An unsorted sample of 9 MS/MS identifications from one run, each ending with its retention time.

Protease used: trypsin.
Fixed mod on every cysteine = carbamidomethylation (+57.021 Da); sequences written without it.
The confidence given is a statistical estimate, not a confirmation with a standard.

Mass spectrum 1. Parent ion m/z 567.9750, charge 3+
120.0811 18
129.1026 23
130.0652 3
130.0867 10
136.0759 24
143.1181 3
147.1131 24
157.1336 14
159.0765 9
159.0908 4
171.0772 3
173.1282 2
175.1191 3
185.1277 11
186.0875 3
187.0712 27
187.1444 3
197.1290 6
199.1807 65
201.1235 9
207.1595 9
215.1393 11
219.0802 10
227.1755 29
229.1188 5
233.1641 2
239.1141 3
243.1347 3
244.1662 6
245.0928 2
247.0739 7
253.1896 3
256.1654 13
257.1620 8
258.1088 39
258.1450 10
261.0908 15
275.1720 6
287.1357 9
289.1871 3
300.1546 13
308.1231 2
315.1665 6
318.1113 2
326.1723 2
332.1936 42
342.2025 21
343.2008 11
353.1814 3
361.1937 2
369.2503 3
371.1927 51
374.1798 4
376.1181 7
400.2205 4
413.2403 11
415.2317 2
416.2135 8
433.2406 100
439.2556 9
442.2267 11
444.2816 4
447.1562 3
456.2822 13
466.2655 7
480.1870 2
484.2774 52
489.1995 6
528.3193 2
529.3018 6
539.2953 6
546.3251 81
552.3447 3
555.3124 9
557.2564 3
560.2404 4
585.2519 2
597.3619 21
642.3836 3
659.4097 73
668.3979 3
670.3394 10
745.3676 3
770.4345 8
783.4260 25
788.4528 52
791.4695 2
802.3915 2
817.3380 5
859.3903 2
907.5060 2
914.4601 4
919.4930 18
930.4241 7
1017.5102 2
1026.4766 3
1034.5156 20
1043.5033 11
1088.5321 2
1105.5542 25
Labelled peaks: 147.1131 (y1); 275.1720 (y2); 332.1936 (y3); 433.2406 (y4); 546.3251 (y5); 659.4097 (y6); 788.4528 (y7); 919.4930 (y8); 1034.5156 (y9); 1105.5542 (y10); 227.1755 (b2); 342.2025 (b3); 413.2403 (b4); 484.2774 (b5); 597.3619 (b6); 668.3979 (b7); 783.4260 (b8); 914.4601 (b9); 1043.5033 (b10); 129.1026 (y1-H2O); 130.0867 (y1-NH3); 257.1620 (y2-H2O); 258.1450 (y2-NH3); 315.1665 (y3-NH3); 415.2317 (y4-H2O); 416.2135 (y4-NH3); 528.3193 (y5-H2O); 529.3018 (y5-NH3); 642.3836 (y6-NH3); 770.4345 (y7-H2O); 1088.5321 (y10-NH3); 466.2655 (b5-H2O); 199.1807 (a2); 456.2822 (a5); 157.1336 (int(AI-CO)); 159.0765 (int(TG)); 185.1277 (int(AI)); 186.0875 (int(GQ)); 187.0712 (int(DA)); 187.1444 (int(IT-CO)); 197.1290 (int(IT-H2O)); 201.1235 (int(LD-CO)); 215.1393 (int(IT)); 219.0802 (int(DM-CO)); 229.1188 (int(LD)); 243.1347 (int(EL)); 247.0739 (int(DM)); 256.1654 (int(AAI)); 258.1088 (int(DAA)); 261.0908 (int(ME)); 287.1357 (int(TGQ)); 300.1546 (int(LDA)); 318.1113 (int(ADM)); 371.1927 (int(LDAA)); 376.1181 (int(DME)); 400.2205 (int(ITGQ)); 447.1562 (int(ADME)); 489.1995 (int(DMEL))
Rank 1: LLDAAIADMELITGQK (confident)
Elution time: 111.6 minutes

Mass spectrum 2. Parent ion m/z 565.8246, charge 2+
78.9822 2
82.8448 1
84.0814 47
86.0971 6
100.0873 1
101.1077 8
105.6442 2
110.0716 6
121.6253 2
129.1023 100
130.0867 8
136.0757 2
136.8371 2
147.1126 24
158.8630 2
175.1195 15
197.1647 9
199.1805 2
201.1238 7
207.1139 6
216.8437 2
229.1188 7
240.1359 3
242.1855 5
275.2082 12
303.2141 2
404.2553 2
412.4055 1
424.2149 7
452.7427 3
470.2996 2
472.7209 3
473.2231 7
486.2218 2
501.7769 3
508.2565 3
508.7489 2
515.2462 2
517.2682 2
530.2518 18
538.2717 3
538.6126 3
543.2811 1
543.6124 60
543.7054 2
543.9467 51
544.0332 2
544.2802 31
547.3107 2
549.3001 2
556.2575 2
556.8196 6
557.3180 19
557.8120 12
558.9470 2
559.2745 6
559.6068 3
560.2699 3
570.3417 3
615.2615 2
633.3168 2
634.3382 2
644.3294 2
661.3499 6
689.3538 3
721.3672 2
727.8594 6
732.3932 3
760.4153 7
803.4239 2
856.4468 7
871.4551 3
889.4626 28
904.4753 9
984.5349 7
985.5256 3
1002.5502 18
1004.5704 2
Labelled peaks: 147.1126 (y1); 275.2082 (y2); 404.2553 (y3); 661.3499 (y5); 760.4153 (y6); 889.4626 (y7); 1002.5502 (y8); 501.7769 (y8(2+)); 242.1855 (b2); 470.2996 (b4); 856.4468 (b7); 984.5349 (b8); 129.1023 (y1-H2O); 130.0867 (y1-NH3); 644.3294 (y5-NH3); 871.4551 (y7-H2O); 985.5256 (y8-NH3); 101.1077 (a1); 556.8196 (p-H2O(2+)); 557.3180 (p-NH3(2+)); 486.2218 (int(EVQE)); 515.2462 (int(QEEK)); 84.0814 (Imm-K-NH3); 86.0971 (Imm-L/I)
Rank 1: KIEVQEEKK (confident)
Elution time: 8.0 minutes

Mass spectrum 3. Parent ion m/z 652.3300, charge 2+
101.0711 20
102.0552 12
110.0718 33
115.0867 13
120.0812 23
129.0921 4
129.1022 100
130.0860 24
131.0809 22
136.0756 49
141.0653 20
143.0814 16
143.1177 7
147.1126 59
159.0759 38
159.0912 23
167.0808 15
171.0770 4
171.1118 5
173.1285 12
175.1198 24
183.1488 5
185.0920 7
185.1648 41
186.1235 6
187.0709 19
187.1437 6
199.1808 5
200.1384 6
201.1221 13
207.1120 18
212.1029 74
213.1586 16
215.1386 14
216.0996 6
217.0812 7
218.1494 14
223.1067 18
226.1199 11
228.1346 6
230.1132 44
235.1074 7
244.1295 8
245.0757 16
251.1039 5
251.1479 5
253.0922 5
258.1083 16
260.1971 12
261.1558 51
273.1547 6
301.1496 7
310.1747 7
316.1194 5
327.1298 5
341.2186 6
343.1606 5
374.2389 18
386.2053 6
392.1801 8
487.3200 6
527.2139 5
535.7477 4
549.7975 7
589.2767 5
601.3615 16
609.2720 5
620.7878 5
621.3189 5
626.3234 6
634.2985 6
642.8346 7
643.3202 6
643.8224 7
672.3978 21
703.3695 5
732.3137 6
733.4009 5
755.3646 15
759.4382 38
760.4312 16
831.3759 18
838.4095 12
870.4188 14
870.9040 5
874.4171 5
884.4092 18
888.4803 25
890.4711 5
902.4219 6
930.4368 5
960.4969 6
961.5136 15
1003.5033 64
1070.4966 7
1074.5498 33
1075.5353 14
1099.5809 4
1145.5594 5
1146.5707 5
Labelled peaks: 147.1126 (y1); 261.1558 (y2); 374.2389 (y3); 487.3200 (y4); 601.3615 (y5); 672.3978 (y6); 759.4382 (y7); 888.4803 (y8); 1003.5033 (y9); 1074.5498 (y10); 1145.5594 (y11); 159.0759 (b2); 230.1132 (b3); 301.1496 (b4); 129.1022 (y1-H2O); 130.0860 (y1-NH3); 244.1295 (y2-NH3); 141.0653 (b2-H2O); 212.1029 (b3-H2O); 527.2139 (b6-H2O); 131.0809 (a2); 273.1547 (a4); 643.3202 (p-H2O(2+)); 643.8224 (p-NH3(2+)); 258.1083 (int(AAD)); 341.2186 (int(NLI)); 386.2053 (int(SANL)); 102.0552 (Imm-E); 1146.5707 (y11 iso1)
Rank 1: ASAADESANLINK (confident)
Elution time: 43.8 minutes

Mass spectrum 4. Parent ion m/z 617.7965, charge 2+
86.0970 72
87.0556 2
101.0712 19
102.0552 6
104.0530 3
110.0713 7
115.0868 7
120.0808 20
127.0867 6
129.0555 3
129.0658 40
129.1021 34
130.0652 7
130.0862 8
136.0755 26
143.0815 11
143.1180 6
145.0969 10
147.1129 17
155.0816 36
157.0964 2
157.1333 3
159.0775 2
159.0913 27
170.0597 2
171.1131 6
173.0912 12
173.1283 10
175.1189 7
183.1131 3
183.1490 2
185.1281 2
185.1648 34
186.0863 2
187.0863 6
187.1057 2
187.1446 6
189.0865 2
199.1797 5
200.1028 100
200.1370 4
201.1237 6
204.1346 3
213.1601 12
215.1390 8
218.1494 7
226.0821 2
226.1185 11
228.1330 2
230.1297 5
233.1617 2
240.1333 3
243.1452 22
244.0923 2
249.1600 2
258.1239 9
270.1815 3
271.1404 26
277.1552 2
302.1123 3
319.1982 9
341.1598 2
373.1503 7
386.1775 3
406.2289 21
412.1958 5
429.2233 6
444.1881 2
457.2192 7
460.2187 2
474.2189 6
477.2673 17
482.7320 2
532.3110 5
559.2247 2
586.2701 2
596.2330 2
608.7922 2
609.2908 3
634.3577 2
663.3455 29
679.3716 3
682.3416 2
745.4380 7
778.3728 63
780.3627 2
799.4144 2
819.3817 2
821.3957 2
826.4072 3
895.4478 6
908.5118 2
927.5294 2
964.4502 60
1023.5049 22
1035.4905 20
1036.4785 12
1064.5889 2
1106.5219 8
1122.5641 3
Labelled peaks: 147.1129 (y1); 218.1494 (y2); 319.1982 (y3); 406.2289 (y4); 477.2673 (y5); 663.3455 (y6); 778.3728 (y7); 964.4502 (y8); 482.7320 (y8(2+)); 1035.4905 (y9); 1106.5219 (y10); 129.0658 (b2); 200.1028 (b3); 271.1404 (b4); 457.2192 (b5); 129.1021 (y1-H2O); 130.0862 (y1-NH3); 201.1237 (y2-NH3); 474.2189 (y8-NH3(2+)); 101.0712 (a2); 243.1452 (a4); 429.2233 (a5); 608.7922 (p-H2O(2+)); 115.0868 (int(AA-CO)); 143.0815 (int(AA)); 145.0969 (int(TA-CO)); 155.0816 (int(TA-H2O)); 159.0775 (int(AS)); 173.0912 (int(TA)); 189.0865 (int(ST)); 230.1297 (int(AW-CO)); 258.1239 (int(AW)); 302.1123 (int(WD)); 373.1503 (int(AWD)); 444.1881 (int(AAWD)); 159.0913 (Imm-W); 609.2908 (p-H2O(2+) iso1)
Rank 1: GAAAWDWASTAK (confident)
Elution time: 75.9 minutes

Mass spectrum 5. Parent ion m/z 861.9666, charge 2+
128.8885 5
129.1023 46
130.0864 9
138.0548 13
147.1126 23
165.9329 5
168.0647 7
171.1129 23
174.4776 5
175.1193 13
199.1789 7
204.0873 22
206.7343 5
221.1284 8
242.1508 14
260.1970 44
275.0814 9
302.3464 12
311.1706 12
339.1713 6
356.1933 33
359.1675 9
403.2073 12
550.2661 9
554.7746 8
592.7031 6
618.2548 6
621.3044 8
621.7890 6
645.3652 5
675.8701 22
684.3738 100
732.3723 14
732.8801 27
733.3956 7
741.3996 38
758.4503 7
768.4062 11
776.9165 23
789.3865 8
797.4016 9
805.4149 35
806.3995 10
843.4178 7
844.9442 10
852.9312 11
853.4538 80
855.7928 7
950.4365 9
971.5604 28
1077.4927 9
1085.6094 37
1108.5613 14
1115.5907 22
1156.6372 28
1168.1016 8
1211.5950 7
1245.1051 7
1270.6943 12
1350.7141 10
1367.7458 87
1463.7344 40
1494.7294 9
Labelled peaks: 147.1126 (y1); 260.1970 (y2); 645.3652 (y5); 758.4503 (y6); 971.5604 (y9); 1085.6094 (y10); 1156.6372 (y11); 1270.6943 (y12); 1367.7458 (y13); 684.3738 (y13(2+)); 741.3996 (y14(2+)); 776.9165 (y15(2+)); 805.4149 (y16(2+)); 171.1129 (b2); 242.1508 (b3); 356.1933 (b4); 1463.7344 (b15); 732.3723 (b15(2+)); 129.1023 (y1-H2O); 130.0864 (y1-NH3); 1350.7141 (y13-NH3); 675.8701 (y13-NH3(2+)); 732.8801 (y14-NH3(2+)); 768.4062 (y15-NH3(2+)); 339.1713 (b4-NH3); 550.2661 (b6-NH3); 621.3044 (b7-NH3); 853.4538 (p-NH3(2+))
Rank 1: IGANPNANGGVIRNDLK (confident)
Elution time: 44.5 minutes

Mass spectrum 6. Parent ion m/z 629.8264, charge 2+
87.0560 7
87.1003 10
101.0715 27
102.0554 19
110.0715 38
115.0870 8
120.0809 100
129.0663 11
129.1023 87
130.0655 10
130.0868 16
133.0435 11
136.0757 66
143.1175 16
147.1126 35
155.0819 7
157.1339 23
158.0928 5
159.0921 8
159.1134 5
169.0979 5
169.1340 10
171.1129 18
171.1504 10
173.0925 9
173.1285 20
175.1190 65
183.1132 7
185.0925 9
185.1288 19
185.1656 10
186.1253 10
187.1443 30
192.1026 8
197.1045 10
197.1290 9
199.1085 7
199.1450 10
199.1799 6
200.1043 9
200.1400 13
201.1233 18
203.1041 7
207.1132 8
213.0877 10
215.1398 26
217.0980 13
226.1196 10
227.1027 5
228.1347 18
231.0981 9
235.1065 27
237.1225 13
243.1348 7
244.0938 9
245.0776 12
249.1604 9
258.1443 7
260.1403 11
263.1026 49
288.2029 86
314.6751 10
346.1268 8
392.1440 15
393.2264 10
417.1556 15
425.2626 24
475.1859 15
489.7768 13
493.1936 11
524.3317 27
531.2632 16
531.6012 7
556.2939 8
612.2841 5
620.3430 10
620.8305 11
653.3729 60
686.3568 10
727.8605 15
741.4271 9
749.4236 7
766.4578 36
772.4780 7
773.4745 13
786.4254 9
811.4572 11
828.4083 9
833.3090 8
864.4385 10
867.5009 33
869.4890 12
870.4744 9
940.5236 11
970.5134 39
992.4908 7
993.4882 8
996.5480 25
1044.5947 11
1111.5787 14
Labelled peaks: 175.1190 (y1); 288.2029 (y2); 425.2626 (y3); 524.3317 (y4); 653.3729 (y5); 766.4578 (y6); 867.5009 (y7); 996.5480 (y8); 1111.5787 (y9); 556.2939 (y9(2+)); 263.1026 (b2); 392.1440 (b3); 493.1936 (b4); 158.0928 (y1-NH3); 749.4236 (y6-NH3); 489.7768 (y8-H2O(2+)); 475.1859 (b4-H2O); 235.1065 (a2); 346.1268 (int(DET)); 102.0554 (Imm-E); 110.0715 (Imm-H); 120.0809 (Imm-F)
Rank 1: FDETIEVHIR (confident)
Elution time: 64.5 minutes

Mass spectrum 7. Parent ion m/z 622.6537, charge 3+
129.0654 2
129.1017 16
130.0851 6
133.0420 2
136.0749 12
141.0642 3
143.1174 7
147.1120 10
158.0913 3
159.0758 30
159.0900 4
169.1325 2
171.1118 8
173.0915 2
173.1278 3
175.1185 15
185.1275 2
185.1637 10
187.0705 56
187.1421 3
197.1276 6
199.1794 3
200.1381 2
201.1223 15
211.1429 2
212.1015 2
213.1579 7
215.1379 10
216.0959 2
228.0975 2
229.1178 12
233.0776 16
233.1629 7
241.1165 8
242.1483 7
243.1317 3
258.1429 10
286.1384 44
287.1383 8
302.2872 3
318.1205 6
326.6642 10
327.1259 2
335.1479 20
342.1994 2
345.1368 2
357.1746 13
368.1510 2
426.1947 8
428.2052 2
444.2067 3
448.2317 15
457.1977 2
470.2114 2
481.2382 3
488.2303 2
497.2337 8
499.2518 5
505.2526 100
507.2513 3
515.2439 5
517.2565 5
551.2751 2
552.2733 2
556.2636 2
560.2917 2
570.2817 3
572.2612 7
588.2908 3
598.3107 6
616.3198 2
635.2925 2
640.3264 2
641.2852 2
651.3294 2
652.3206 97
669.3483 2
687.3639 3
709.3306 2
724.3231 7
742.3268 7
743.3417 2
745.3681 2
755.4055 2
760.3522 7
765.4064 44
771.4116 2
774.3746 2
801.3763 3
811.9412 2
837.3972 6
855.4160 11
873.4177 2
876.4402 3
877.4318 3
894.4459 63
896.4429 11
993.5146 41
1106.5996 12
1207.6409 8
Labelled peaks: 175.1185 (y1); 335.1479 (y2); 448.2317 (y3); 505.2526 (y4); 652.3206 (y5); 326.6642 (y5(2+)); 765.4064 (y6); 894.4459 (y7); 993.5146 (y8); 1106.5996 (y9); 1207.6409 (y10); 187.0705 (b2); 286.1384 (b3); 357.1746 (b4); 444.2067 (b5); 515.2439 (b6); 572.2612 (b7); 158.0913 (y1-NH3); 318.1205 (y2-NH3); 488.2303 (y4-NH3); 635.2925 (y5-NH3); 876.4402 (y7-H2O); 426.1947 (b5-H2O); 497.2337 (b6-H2O); 641.2852 (b8-H2O); 742.3268 (b9-H2O); 855.4160 (b10-H2O); 159.0758 (a2); 258.1429 (a3); 129.0654 (int(AG)); 143.1174 (int(AV-CO)); 171.1118 (int(AV)); 185.1637 (int(LV-CO)); 187.1421 (int(TL-CO)); 197.1276 (int(TL-H2O)); 201.1223 (int(VE-CO)); 213.1579 (int(LV)); 215.1379 (int(TL)); 216.0959 (int(SAG)); 229.1178 (int(VE)); 242.1483 (int(AVA)); 243.1317 (int(EL)); 342.1994 (int(LVE)); 133.0420 (Imm-C(cam))
Rank 1: DAVASAGSTLVELFGLCR (confident)
Elution time: 117.5 minutes

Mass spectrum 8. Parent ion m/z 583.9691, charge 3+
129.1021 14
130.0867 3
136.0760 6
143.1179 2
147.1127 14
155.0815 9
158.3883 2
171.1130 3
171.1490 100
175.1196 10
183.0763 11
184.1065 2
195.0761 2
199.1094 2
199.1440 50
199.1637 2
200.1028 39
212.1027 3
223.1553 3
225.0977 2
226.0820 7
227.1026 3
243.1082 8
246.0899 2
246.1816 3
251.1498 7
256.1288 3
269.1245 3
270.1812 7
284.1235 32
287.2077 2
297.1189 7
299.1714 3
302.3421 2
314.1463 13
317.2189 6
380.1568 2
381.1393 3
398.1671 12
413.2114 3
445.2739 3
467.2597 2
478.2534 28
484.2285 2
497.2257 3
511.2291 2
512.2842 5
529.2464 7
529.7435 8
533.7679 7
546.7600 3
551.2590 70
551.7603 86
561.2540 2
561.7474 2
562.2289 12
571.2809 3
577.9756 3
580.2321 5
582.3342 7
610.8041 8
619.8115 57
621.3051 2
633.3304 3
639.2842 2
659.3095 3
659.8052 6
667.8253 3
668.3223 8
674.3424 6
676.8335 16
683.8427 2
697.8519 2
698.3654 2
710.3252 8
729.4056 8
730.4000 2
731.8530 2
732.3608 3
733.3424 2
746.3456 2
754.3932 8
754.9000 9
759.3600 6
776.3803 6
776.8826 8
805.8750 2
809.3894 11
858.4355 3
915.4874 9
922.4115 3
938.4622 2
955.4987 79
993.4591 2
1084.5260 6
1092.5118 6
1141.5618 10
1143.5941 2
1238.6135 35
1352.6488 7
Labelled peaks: 147.1127 (y1); 246.1816 (y2); 317.2189 (y3); 445.2739 (y4); 582.3342 (y5); 729.4056 (y6); 955.4987 (y8); 478.2534 (y8(2+)); 1141.5618 (y10); 571.2809 (y10(2+)); 1238.6135 (y11); 619.8115 (y11(2+)); 1352.6488 (y12); 676.8335 (y12(2+)); 776.3803 (y14(2+)); 199.1440 (b2); 270.1812 (b3); 512.2842 (b5); 129.1021 (y1-H2O); 130.0867 (y1-NH3); 938.4622 (y8-NH3); 533.7679 (y9-H2O(2+)); 610.8041 (y11-H2O(2+)); 667.8253 (y12-H2O(2+)); 668.3223 (y12-NH3(2+)); 731.8530 (y13-H2O(2+)); 171.1490 (a2); 143.1179 (int(VA-CO)); 155.0815 (int(PG)); 171.1130 (int(VA)); 184.1065 (int(NP-CO)); 199.1094 (int(EP-CO)); 200.1028 (int(AQ)); 212.1027 (int(NP)); 227.1026 (int(EP)); 243.1082 (int(QN)); 269.1245 (int(NPG)); 284.1235 (int(PGE)); 299.1714 (int(VAQ)); 314.1463 (int(AQN)); 398.1671 (int(NPGE)); 413.2114 (int(VAQN)); 484.2285 (int(FHQA)); 511.2291 (int(PEFH)); 639.2842 (int(PEFHQ)); 710.3252 (int(PEFHQA)); 776.8826 (y14(2+) iso1)
Rank 1: VVAQNPGEPEFHQAVK (confident)
Elution time: 41.2 minutes

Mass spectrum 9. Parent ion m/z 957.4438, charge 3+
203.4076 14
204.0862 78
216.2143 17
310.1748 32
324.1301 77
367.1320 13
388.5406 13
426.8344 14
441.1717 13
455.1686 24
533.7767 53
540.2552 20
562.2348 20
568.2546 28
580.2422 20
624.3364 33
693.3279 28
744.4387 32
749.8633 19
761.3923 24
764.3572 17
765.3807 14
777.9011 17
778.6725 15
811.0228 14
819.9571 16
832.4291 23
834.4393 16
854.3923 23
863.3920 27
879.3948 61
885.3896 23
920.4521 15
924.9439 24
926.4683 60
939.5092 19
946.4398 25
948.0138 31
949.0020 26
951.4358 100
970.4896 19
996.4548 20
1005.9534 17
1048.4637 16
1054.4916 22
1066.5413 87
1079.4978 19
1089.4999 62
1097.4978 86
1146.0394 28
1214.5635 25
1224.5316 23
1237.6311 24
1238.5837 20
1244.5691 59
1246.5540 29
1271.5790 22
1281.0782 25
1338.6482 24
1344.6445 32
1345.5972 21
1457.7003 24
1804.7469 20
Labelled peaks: 310.1748 (y2); 624.3364 (y5); 761.3923 (y6); 832.4291 (y7); 1066.5413 (y9); 533.7767 (y9(2+)); 1237.6311 (y11); 1338.6482 (y12); 996.4548 (y17(2+)); 1089.4999 (y19(2+)); 1146.0394 (y20(2+)); 1214.5635 (y21(2+)); 1271.5790 (y23(2+)); 580.2422 (b6); 693.3279 (b7); 764.3572 (b8); 879.3948 (b9); 1097.4978 (b11); 1244.5691 (b12); 1804.7469 (b17); 1224.5316 (b23(2+)); 1281.0782 (b24(2+)); 562.2348 (b6-H2O); 1079.4978 (b11-H2O); 540.2552 (b11-H2O(2+)); 951.4358 (p-H2O(3+))
Rank 1: EAQGGHLADFAFQCTGNPHAHSNIYK (confident)
Elution time: 59.7 minutes